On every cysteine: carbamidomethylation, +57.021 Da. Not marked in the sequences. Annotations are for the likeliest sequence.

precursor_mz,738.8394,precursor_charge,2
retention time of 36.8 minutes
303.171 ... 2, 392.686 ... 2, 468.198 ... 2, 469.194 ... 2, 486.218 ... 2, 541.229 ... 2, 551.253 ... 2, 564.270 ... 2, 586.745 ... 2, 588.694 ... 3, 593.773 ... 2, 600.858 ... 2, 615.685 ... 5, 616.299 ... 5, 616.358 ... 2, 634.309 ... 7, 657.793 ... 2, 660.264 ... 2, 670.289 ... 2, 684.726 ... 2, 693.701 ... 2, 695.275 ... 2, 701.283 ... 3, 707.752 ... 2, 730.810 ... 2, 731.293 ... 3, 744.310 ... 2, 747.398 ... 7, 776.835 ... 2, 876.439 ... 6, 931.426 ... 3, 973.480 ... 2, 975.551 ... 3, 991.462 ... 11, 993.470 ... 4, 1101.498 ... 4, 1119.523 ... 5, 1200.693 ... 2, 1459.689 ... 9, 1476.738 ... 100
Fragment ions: 634.309 is y6, 747.398 is y7, 876.439 is y8, 991.462 is y9, 1119.523 is y10, 486.218 is b4, 616.299 is y6-H2O, 469.194 is b4-NH3
Possible sequences:
1. DELQDEINSQASK (0.90)
Precursor error: -6.6 ppm
Matched intensity: 20%
Bonds covered: 5 of 12
Protein match: Myosin-9 (LOC116046725, A0A8D0A284)
Residues: 1720-1732
Measured neutral mass: 1475.664 Da
Order taken from the database: D1-L3, N8-K13

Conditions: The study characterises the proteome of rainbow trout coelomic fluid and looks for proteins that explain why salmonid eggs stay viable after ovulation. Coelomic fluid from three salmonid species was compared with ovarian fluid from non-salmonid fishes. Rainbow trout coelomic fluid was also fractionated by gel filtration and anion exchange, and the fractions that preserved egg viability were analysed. Cleaved with trypsin. MS/MS acquired on timsTOF Pro.